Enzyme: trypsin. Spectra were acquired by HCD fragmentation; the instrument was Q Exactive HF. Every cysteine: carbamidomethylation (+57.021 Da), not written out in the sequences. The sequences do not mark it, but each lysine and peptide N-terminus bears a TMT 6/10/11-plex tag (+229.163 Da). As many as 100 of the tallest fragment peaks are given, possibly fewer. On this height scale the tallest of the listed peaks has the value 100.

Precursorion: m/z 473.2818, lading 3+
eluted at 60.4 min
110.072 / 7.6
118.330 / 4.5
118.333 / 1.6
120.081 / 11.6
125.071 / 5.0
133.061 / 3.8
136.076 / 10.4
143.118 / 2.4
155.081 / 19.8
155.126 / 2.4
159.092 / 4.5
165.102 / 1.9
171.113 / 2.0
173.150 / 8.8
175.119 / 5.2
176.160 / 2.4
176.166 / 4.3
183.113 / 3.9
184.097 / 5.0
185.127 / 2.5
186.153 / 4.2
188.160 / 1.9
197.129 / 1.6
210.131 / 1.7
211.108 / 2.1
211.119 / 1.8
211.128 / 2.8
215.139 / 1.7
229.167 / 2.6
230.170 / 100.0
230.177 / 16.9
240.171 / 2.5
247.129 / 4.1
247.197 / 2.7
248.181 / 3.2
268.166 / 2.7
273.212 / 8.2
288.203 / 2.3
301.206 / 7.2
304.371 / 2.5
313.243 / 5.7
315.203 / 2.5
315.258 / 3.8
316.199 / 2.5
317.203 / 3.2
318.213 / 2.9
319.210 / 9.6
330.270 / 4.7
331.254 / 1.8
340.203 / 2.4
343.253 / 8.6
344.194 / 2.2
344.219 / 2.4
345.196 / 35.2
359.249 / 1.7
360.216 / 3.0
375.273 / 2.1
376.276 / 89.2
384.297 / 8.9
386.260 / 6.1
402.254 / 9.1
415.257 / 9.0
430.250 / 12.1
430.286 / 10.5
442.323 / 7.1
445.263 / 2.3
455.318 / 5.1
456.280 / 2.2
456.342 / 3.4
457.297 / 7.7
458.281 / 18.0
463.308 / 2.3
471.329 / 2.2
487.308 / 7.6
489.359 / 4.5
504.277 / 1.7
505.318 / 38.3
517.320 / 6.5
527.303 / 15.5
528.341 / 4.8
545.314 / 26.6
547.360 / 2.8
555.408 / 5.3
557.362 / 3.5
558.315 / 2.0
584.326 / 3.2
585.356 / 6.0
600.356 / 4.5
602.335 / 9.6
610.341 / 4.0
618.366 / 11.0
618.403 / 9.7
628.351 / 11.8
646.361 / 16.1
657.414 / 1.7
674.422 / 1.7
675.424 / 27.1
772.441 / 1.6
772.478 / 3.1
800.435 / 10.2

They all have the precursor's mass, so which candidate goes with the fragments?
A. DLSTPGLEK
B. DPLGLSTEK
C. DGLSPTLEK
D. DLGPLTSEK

DLSTPGLEK, listed as A.

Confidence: 0.99
Fragment assignments:
- y1, 376.276
- y2, 505.318
- y3, 618.403
- y4, 675.424
- y5, 772.478
- b1, 345.196
- b2, 458.281
- b3, 545.314
- b4, 646.361
- b6, 800.435
- y1-NH3, 359.249
- y2-H2O, 487.308
- y4-H2O, 657.414
- b3-H2O, 527.303
- b4-H2O, 628.351
- a1, 317.203
- a2, 430.286
- a3, 517.320
- a4, 618.366
- a6, 772.441
- internal GL-CO, 143.118
- internal PG, 155.081
- internal GL, 171.113
- internal PGL, 268.166
- cleaved tag, 230.170